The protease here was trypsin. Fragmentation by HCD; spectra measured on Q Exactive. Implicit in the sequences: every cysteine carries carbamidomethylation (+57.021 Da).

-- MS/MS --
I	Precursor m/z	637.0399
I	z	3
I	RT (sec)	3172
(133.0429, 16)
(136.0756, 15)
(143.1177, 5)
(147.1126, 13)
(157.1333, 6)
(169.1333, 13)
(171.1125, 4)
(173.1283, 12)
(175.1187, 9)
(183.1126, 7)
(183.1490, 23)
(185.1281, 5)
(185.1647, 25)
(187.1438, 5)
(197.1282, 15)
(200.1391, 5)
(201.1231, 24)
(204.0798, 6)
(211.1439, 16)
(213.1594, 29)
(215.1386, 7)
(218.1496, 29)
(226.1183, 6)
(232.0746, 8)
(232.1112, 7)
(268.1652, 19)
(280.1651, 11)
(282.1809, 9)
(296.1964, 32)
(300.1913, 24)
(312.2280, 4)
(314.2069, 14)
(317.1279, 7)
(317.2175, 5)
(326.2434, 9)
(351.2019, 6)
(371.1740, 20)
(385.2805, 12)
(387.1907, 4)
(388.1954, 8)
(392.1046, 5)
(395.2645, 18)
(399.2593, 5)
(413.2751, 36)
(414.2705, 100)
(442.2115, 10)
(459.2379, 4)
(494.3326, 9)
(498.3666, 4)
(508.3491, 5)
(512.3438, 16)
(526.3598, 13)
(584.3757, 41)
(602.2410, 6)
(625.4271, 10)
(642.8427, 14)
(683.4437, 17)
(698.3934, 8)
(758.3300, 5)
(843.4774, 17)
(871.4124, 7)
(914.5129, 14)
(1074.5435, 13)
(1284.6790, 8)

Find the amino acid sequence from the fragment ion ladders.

From precursor m/z 637.0399 and charge 3+, the neutral mass comes to 1908.098 Da.

The y series is read from the C-terminus and starts from water plus a proton (19.018):
y1 147.1126: +128.0948 = K
y2 218.1496: +71.0370 = A
y3 317.2175: +99.0679 = V
y4 414.2705: +97.0530 = P
y6 584.3757: +170.1052 = a gap that could be A + V, or G + L/I
y7 683.4437: +99.0680 = V
y8 843.4774: +160.0337 = C(+57.02)
y9 914.5129: +71.0355 = A
y10 1074.5435: +160.0306 = C(+57.02)
y12 1284.6790: +210.1355 = a gap that could be L/I + P
Whole peptide (MH+) minus the last y ion: 624.43 = a gap, not read here

b ladder as read from the N-terminus, with a proton (1.007) as the base:
b2 201.1231: +200.1158 = a gap that could be L/I + S, or T + V
b3 314.2069: +113.0838 = L/I
b4 413.2751: +99.0682 = V
b5 526.3598: +113.0847 = L/I
b6 625.4271: +99.0673 = V

Partial sequence: [200.1158 Da]LVLV[210.1355 Da]CACV[170.1052 Da]PVAK. L is written for L/I.

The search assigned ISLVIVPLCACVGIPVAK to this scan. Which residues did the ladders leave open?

IS weighs 200.116, for the gap of 200.1158.
PL weighs 210.137, for the gap of 210.1355.
GI weighs 170.106, for the gap of 170.1052.
Peptide mass: 1908.094 Da (calculated).

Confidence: 99%
Annotated peaks:
147.1126 → y1
218.1496 → y2
317.2175 → y3
414.2705 → y4
584.3757 → y6
683.4437 → y7
843.4774 → y8
914.5129 → y9
1074.5435 → y10
1284.6790 → y12
642.8427 → y12++
201.1231 → b2
314.2069 → b3
413.2751 → b4
526.3598 → b5
625.4271 → b6
200.1391 → y2-H2O
300.1913 → y3-NH3
183.1126 → b2-H2O
296.1964 → b3-H2O
395.2645 → b4-H2O
508.3491 → b5-H2O
173.1283 → a2
385.2805 → a4
498.3666 → a5
143.1177 → int GI-CO
169.1333 → int VP-CO
171.1125 → int GI
183.1490 → int PL-CO
185.1647 → int LV-CO
197.1282 → int VP
204.0798 → int CA-CO
211.1439 → int PL
213.1594 → int LV
232.0746 → int CA
268.1652 → int GIP
312.2280 → int VIV
317.1279 → int CVG
326.2434 → int LVI
371.1740 → int PLC
392.1046 → int CAC
442.2115 → int PLCA
602.2410 → int PLCAC
133.0429 → C(cam) immonium